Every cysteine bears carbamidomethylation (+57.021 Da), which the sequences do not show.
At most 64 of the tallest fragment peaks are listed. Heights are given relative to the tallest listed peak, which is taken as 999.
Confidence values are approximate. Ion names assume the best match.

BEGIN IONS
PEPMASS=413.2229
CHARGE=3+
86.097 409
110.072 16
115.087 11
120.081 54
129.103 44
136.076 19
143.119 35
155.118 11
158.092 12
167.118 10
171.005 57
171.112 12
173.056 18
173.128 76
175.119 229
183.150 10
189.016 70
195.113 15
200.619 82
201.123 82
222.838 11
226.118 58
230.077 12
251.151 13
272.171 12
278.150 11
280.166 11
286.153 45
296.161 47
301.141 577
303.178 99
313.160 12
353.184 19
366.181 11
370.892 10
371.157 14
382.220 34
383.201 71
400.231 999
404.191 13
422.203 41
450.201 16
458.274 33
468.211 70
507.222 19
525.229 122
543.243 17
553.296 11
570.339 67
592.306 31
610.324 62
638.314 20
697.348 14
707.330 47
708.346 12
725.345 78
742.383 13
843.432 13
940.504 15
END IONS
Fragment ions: 175.119: y1+, 303.178: y2+, 400.231: y3+, 200.619: y3++, 570.339: y5+, 742.383: y7+, 843.432: y8+, 201.123: b2+, 553.296: b6+, 725.345: b8+, 158.092: y1-NH3+, 286.153: y2-NH3+, 382.220: y3-H2O+, 383.201: y3-NH3+, 280.166: b3-H2O+, 707.330: b8-H2O+, 173.128: a2+, 697.348: a8+, 143.119: int GL-CO, 167.118: int PP-CO, 171.112: int GL, 173.056: int GD, 195.113: int PP, 226.118: int PQ, 230.077: int GDG, 278.150: int PPT-H2O, 296.161: int PPT, 353.184: int PPTG, 371.157: int PTGD, 468.211: int PPTGD, 525.229: int PPTGDG, 86.097: immonium L/I
Proposed peptides:
- LSPPTGDGLPQR, high
Modified residues: none | Theoretical neutral mass: 1236.6463 Da | Precursor error: +0.5 ppm | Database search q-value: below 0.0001 | Measured neutral mass: 1236.647 Da

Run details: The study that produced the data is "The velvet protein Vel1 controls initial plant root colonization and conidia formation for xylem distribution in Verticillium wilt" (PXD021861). The specimen is from Verticillium dahliae JR2. Sample details: strain: JR2; material: mycelium; medium: potato dextrose medium; time: 72 h growth; extract: GFP-Trap affinity pull-down. Proteins were subjected to digestion with trypsin. Instrument | Q Exactive HF. These are deconvoluted peaks, so an ion of higher charge, the precursor included, can appear at its 1+ m/z.